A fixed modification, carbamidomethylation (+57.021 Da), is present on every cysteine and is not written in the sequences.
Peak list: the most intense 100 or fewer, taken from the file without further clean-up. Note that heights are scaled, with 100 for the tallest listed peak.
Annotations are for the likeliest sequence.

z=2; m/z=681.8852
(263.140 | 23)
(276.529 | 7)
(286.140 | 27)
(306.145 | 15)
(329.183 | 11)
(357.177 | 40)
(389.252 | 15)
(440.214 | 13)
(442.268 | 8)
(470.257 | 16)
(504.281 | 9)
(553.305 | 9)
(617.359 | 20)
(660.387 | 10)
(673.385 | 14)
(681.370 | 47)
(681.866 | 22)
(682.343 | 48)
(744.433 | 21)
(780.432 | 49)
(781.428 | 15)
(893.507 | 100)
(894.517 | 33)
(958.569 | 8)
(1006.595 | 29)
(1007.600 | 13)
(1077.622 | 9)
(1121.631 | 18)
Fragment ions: b_3+ 286.140, a_4+ 329.183, b_4+ 357.177, y_3+ 389.252, a_5+ 442.268, b_5+ 470.257, y_4+ 504.281, y_5+ 617.359, precursor-NH3++ 673.385, y_6+ 780.432, y_6+ 13C 781.428, y_7+ 893.507, y_7+ 13C 894.517, y_8+ 1006.595, y_8+ 13C 1007.600, y_9+ 1077.622
Possible sequences:
#1 GLDAILYLDTLR, probability 99%
Formula: C62H103N15O19
Mass error: +0.3 ppm
From protein: N-acetyltransferase domain-containing protein (MXAN_3747, Q1D5Z4)
Residues the ladder does not order: G1-D3, T10-R12

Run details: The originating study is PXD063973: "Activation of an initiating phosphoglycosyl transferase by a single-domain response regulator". The sample analysed here came from Myxococcus xanthus DK 1622. Conditions of this sample: strain: DK1622 background; material: cells. Enzyme: trypsin. The instrument in this experiment was Orbitrap Exploris 480; ions were fragmented by HCD.